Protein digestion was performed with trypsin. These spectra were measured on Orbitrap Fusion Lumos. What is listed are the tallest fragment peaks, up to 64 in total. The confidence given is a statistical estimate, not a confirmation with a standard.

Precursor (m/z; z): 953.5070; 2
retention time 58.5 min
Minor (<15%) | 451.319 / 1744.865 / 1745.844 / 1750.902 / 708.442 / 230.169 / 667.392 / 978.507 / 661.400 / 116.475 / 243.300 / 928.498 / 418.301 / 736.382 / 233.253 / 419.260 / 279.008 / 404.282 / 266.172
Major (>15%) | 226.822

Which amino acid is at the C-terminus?
Lysine, i.e. K.

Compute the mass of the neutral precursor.
From (m/z − 1.00728) × 2 we get 1904.999 Da.

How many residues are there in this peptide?
11 residues in total.

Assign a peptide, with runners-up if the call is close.
(+304.21)-NSETLENFSEK(+304.21)
Assignment confidence: high, 99%

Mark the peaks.
b1+ 419.260
y1+ 451.319
y3+ 667.392
b4+ 736.382
y5+ 928.498
b6+ 978.507